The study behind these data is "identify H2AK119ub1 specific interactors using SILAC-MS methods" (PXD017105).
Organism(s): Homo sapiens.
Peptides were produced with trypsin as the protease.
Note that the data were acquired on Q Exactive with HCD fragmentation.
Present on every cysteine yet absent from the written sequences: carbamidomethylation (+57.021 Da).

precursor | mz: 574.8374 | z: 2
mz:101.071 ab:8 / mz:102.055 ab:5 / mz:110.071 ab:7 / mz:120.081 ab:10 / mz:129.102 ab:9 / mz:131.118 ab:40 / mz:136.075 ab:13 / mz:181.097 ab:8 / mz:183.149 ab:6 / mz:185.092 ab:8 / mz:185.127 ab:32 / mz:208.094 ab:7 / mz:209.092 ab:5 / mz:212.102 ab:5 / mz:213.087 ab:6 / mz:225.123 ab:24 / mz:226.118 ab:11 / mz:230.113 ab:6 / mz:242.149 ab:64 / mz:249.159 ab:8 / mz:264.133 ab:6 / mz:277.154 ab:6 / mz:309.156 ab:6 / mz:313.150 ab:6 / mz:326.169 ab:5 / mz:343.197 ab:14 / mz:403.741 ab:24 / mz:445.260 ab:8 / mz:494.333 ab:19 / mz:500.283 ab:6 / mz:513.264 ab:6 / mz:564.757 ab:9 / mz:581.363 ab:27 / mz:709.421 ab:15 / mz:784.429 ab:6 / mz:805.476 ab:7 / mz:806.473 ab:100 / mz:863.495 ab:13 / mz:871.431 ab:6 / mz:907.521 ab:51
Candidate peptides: none found
Measured neutral mass: 1147.660 Da